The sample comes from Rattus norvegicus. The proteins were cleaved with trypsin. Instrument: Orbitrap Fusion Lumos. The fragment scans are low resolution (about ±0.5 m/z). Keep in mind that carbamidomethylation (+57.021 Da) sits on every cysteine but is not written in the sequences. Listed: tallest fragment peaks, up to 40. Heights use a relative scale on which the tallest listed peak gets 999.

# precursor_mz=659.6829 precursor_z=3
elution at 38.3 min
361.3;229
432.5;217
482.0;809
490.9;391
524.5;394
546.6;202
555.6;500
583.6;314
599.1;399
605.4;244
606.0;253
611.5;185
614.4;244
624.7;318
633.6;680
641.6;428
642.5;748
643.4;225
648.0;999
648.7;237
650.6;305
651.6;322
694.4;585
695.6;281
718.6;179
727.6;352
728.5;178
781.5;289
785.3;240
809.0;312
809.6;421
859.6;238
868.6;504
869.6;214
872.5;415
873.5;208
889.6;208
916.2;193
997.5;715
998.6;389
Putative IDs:
1. VHIQSSQTVESSGLYTLK [highly likely, 90%]
Molecular formula: C86H141N23O30; Calculated mass: 1976.0215 Da; Intensity explained: 47%; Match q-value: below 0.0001; Taxon: Rattus norvegicus; Neutral mass: 1976.027 Da
Peaks accounted for:
b12^2 642.5
y9 997.5
y6 694.4
y8 868.6
b10^2 555.6
b11^2 599.1
y4 524.5
b9^2 490.9
y9 13C 998.6
b14^2 727.6
b15^2 809.0
y7 781.5
y6 13C 695.6
b16^2 859.6
y3 361.3
y8 13C 869.6
b17^2 916.2
b14-H2O^2 718.6